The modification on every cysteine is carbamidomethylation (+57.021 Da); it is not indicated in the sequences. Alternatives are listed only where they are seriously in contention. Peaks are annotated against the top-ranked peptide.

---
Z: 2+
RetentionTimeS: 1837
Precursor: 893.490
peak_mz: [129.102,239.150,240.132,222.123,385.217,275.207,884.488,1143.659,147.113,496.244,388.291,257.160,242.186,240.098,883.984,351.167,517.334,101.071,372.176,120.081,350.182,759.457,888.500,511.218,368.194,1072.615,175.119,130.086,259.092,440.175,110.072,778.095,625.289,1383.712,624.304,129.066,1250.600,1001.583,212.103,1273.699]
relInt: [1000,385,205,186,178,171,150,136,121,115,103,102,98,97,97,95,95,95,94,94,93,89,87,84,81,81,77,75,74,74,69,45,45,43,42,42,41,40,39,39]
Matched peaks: 147.11: y1+ +K; 275.21: y2+ +K; 388.29: y3+ +L; 517.33: y4+ +E; 759.46: y6+ +LE; 888.50: y7+ +E; 1001.58: y8+ +L; 1072.62: y9+ +A; 1143.66: y10+ +A; 257.16: b2+ +QK; 385.22: b3+ +Q; 129.10: y1-H2O+; 130.09: y1-NH3+; 239.15: b2-H2O+; 240.13: b2-NH3+; 368.19: b3-NH3+; 496.24: b4-NH3+; 624.30: b5-H2O+; 625.29: b5-NH3+; 101.07: a1+; 883.98: precursor-H2O++; 242.19: int. LK; 259.09: int. EE; 372.18: int. ELE; 884.49: precursor-H2O++ M+1
Call: QKQQEAALELEELKK picked at isotope +1
Conf.: 0.90
Formula: C77H133N21O27
Cleavages seen: 11 of 14
From protein: Caldesmon (CALD1, Q05682)
Residues: 556-570
Species: Homo sapiens
Order not fixed by the main ion series: Q1-K2, Q4-E5, L10-E11

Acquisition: Sample source (organism): Homo sapiens. Experimental condition: strain: HUVEC (primary human umbilical vein endothelial cells); material: endothelial cells; treatment: interleukin 1-beta; extract: nuclear protein fraction; method: label-free DDA, Q Exactive. Digested with trypsin. Fragmentation was carried out by HCD.